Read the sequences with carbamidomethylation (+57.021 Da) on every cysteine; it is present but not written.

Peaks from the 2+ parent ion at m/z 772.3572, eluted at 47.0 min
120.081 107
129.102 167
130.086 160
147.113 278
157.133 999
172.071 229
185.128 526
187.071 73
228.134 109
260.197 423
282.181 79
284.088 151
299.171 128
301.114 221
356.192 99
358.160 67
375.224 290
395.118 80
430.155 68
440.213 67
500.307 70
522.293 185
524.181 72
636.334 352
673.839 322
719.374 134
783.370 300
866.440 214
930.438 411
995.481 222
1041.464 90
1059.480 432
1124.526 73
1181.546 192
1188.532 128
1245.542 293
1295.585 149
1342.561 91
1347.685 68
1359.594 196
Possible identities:
* ALNGEEFM[Oxidation]NFDLK (almost certain, 99%)
Theoretical neutral mass: 1542.7024 Da | Explained intensity: 89% | Bond coverage: 11 of 12 | Organism: Homo sapiens
Assigned peaks:
a2 157.133
b2 185.128
y8 1059.480
y2 260.197
y7 930.438
y5 636.334
y6 783.370
y10 1245.542
y3 375.224
y1 147.113
int. NG 172.071
y8-CH4SO 995.481
int. NGE 301.114
y7-CH4SO 866.440
y11 1359.594
y10-CH4SO 1181.546
y4 522.293
y1-H2O 129.102
y1-NH3 130.086
y11-CH4SO 1295.585
y6-CH4SO 719.374
b3 299.171
y9 1188.532
int. LN 228.134
immonium F 120.081
b4 356.192
y11-NH3 1342.561
y8-H2O 1041.464
int. GE 187.071
y9-CH4SO 1124.526
int. M[Oxidation]NFD 524.181
int. NGEE 430.155

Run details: Sample from Homo sapiens. The data were collected using HCD fragmentation.